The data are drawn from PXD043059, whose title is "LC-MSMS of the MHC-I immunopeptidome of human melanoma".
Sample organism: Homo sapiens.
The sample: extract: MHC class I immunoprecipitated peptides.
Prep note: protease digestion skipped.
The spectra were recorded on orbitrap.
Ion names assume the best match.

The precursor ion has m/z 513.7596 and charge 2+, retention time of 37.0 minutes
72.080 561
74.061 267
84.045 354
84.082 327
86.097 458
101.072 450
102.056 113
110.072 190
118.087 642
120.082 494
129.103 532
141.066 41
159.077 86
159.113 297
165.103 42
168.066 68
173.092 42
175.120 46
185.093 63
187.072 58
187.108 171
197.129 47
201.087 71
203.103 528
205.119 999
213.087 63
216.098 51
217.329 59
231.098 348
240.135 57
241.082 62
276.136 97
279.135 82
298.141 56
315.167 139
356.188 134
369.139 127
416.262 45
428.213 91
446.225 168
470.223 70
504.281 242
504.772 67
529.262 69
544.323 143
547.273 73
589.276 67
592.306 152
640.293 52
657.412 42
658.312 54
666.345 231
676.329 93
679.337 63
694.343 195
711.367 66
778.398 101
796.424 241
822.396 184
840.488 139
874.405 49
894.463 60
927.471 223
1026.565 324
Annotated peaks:
  118.087 y1+
  205.119 y2+
  796.424 y7+
  231.098 b2+
  446.225 b4+
  547.273 b5+
  694.343 b6+
  822.396 b7+
  187.108 y2-H2O+
  315.167 y3-H2O+
  213.087 b2-H2O+
  428.213 b4-H2O+
  529.262 b5-H2O+
  676.329 b6-H2O+
  74.061 a1+
  203.103 a2+
  666.345 a6+
  216.098 internal-QS
  276.136 internal-FQ
  72.080 Imm-V
  84.045 Imm-E-H2O
  84.082 Imm-K-NH3
  101.072 Imm-Q
  102.056 Imm-E
  120.082 Imm-F
Suggested sequence: TEKSTFQSV (confident)
PTMs: none
Calculated mass: 1025.5029 Da
Error: +1.7 ppm
Explained intensity: 60%
Bond coverage: 6 of 8
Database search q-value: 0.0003
Taxon: Homo sapiens
Precursor neutral mass: 1025.505 Da
Stretches of unproven order: T1-E2, K3-S4